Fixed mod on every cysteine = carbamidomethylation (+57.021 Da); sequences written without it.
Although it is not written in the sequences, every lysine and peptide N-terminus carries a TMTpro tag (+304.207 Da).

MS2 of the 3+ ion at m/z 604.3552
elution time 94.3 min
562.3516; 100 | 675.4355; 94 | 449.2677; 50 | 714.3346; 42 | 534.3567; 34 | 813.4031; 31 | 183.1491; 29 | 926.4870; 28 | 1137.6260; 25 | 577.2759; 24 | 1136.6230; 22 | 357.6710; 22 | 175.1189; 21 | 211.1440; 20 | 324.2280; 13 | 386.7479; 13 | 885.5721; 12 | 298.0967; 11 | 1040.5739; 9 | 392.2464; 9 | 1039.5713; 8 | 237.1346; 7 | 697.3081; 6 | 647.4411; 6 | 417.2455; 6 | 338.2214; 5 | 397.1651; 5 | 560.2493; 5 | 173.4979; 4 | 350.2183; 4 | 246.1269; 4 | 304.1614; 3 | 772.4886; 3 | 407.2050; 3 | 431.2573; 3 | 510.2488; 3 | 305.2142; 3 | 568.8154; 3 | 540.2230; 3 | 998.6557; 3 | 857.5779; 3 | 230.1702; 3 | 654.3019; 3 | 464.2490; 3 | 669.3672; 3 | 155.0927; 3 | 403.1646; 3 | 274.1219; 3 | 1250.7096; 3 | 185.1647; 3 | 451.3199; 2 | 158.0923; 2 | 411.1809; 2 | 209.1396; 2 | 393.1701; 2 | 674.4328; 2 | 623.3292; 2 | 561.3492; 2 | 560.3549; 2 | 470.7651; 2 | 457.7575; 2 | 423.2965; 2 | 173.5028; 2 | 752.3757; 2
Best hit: SGILPILVHCLER (secure, 99%)
Chemical formula: C75[13C]7H140N20[15N]2O21S | Precursor error: -1.2 ppm | Backbone bonds with an ion: 12 of 12 | From protein: Karyopherin subunit alpha 4 (Kpna4, F7FQB8) | Position in protein: 213-225 | Precursor neutral mass: 1810.044 Da | Residues whose order the peaks leave open: none
Assigned peaks: 158.0923 = y(1)-NH3 | 175.1189 = y(1) | 183.1491 = internal LP-CO | 209.1396 = internal VH-CO | 211.1440 = internal LP | 237.1346 = internal VH | 246.1269 = internal CL-CO | 274.1219 = internal CL | 298.0967 = internal HC | 304.1614 = y(2) | 305.2142 = whole tag | 324.2280 = internal ILP | 350.2183 = internal LVH | 357.6710 = y(5)++ | 392.2464 = b(1) | 397.1651 = internal VHC | 403.1646 = internal CLE | 407.2050 = y(6)++ | 411.1809 = internal HCL | 417.2455 = y(3) | 423.2965 = internal PILV | 431.2573 = b(2)-H2O | 449.2677 = b(2) | 510.2488 = internal LVHC | 534.3567 = a(3) | 540.2230 = internal HCLE | 560.2493 = y(4)-NH3 | 560.3549 = internal PILVH | 562.3516 = b(3) | 568.8154 = y(9)++ | 577.2759 = y(4) | 647.4411 = a(4) | 675.4355 = b(4) | 697.3081 = y(5)-NH3 | 714.3346 = y(5) | 772.4886 = b(5) | 813.4031 = y(6) | 857.5779 = a(6) | 885.5721 = b(6) | 926.4870 = y(7) | 998.6557 = b(7) | 1039.5713 = y(8) | 1040.5739 = y(8) isotope | 1136.6230 = y(9) | 1137.6260 = y(9) isotope

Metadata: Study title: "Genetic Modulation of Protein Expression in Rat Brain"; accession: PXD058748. Sample species: Rattus norvegicus. Recorded for this sample: material: whole brain. The proteins underwent trypsin digestion. Precursors were fragmented using HCD; instrument: Orbitrap Fusion.